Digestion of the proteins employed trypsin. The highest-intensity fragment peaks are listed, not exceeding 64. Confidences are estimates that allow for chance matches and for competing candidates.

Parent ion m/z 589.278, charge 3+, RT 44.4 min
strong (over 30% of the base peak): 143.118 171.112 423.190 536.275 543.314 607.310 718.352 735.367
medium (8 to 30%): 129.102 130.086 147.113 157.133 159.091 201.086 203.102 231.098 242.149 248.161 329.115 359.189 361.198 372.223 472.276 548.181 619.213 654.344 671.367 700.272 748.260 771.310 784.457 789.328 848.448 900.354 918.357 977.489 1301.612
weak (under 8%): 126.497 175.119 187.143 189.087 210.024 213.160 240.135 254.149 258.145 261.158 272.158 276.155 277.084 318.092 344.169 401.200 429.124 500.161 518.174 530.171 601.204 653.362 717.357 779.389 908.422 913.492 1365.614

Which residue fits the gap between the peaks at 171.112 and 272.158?
Gap of 101.046 observed, consistent with residue mass 101.048 for threonine (T).

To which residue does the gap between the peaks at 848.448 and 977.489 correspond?
Observed difference: 129.041. Matching residue: glutamate (E). Residue mass: 129.043.

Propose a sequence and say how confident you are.
AVTESDDAELQALM(ox)EK, almost certain, 99%

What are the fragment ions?
y1-H2O 129.102
y1-NH3 130.086
a2 143.118
y1 147.113
b2 171.112
internal-AE 201.086
internal-TE-CO 203.102
internal-TE 231.098
internal-LQ 242.149
b3-H2O 254.149
y2-H2O 258.145
b3 272.158
y2 276.155
internal-M(ox)E 277.084
internal-SDD 318.092
y6-H2O^2+ 359.189
b4 401.200
y3 423.190
y4-CH4SO 472.276
y4 536.275
y5-CH4SO 543.314
y5 607.310
y6-CH4SO 671.367
b7-H2O 700.272
y6-H2O 717.357
y6-NH3 718.352
y6 735.367
b8-H2O 771.310
y7-CH4SO 784.457
b8 789.328
y7 848.448
b9-H2O 900.354
y8-CH4SO 913.492
b9 918.357
y8 977.489
y12-CH4SO 1301.612
y12 1365.614

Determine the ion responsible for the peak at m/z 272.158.
Ion b3 is the peak at m/z 272.158: the first 3 residues (AVT), charge 1+.

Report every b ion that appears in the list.
b2, b3, b4, b8 and b9.